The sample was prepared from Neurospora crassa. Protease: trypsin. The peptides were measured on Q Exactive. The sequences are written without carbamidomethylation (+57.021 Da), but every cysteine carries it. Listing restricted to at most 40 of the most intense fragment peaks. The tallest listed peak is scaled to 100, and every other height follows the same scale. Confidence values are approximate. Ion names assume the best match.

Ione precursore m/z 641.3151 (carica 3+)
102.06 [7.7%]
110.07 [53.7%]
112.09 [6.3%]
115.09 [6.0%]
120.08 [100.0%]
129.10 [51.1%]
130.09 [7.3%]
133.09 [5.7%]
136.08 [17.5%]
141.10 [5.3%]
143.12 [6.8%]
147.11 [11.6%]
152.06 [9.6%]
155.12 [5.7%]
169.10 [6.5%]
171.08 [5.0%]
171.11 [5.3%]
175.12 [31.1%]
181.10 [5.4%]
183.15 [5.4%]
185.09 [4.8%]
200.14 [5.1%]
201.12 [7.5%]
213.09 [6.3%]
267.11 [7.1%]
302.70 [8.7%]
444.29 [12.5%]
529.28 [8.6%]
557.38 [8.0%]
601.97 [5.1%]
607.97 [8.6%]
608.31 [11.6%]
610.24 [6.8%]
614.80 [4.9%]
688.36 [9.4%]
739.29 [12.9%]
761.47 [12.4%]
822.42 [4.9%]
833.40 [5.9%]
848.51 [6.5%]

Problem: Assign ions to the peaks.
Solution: 175.12 -> y1 +R | 444.29 -> y4 +GVL | 557.38 -> y5 +I | 761.47 -> y7 +GF | 848.51 -> y8 +S | 267.11 -> b2 +HE | 610.24 -> b5 +EVD | 739.29 -> b6 +E | 143.12 -> int(IG-CO) | 171.11 -> int(IG) | 102.06 -> immonium E | 110.07 -> immonium H | 112.09 -> immonium R-NH3 | 120.08 -> immonium F

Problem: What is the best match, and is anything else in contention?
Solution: HEEVDEFSTSGFIGVLR
Confidence: very high, 99%